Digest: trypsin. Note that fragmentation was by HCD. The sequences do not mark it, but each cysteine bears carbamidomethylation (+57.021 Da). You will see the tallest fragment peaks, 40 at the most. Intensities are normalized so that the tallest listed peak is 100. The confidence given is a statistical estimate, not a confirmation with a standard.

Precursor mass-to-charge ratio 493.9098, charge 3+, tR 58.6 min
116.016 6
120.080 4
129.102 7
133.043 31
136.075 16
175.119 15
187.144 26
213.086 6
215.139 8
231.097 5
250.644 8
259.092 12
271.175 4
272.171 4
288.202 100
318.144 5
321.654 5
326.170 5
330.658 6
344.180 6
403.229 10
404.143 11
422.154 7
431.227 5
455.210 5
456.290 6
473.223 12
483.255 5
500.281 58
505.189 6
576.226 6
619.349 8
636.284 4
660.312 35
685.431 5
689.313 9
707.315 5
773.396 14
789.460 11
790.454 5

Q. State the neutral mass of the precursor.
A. 1478.708 Da = 3 × (m/z − 1.00728).

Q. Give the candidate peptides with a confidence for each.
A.
1) TIEEYAICPDLR, probability 99%

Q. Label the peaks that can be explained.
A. {"175.119": "y1 +R", "288.202": "y2 +L", "403.229": "y3 +D", "500.281": "y4 +P", "250.644": "y4^2", "660.312": "y5 +C", "330.658": "y5^2", "773.396": "y6 +I", "215.139": "b2 +TI", "344.180": "b3 +E", "473.223": "b4 +E", "636.284": "b5 +Y", "271.175": "y2-17", "483.255": "y4-17", "321.654": "y5-18^2", "326.170": "b3-18", "455.210": "b4-18", "689.313": "b6-18", "187.144": "a2", "213.086": "int PD", "231.097": "int EE-28", "259.092": "int EE", "404.143": "int EEY-18", "422.154": "int EEY", "133.043": "C(cam) immonium", "136.075": "Y immonium"}

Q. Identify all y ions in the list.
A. y1, y2, y3, y4, y5 and y6.

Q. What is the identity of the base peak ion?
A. m/z 288.202 is assigned as y2, that is, the last 2 residues (LR), charge 1+.

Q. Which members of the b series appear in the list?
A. b2, b3, b4 and b5.